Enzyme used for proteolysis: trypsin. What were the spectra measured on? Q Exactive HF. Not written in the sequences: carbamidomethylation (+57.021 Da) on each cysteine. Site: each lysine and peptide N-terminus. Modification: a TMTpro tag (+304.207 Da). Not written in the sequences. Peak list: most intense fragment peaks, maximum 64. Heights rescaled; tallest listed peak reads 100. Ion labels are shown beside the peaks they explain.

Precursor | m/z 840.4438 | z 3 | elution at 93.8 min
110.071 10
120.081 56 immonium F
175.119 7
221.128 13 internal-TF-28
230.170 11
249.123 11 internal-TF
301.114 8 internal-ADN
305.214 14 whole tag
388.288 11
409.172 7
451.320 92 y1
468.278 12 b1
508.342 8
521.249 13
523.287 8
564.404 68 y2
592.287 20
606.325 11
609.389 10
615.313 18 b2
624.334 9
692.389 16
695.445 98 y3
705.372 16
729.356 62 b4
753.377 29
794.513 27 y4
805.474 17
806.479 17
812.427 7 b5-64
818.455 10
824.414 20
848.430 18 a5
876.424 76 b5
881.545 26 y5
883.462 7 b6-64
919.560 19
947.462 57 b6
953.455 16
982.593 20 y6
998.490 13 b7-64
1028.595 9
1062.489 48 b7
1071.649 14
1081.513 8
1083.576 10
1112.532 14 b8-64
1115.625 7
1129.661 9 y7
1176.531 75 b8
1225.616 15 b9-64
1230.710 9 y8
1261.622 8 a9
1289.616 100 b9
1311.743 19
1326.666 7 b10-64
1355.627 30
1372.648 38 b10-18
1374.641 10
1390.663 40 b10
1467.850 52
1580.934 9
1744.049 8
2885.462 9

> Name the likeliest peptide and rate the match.
YM(+15.99)GGFADNITFTSVMLK (99%)

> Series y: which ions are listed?
y1, y2, y3, y4, y5, y6, y7 and y8.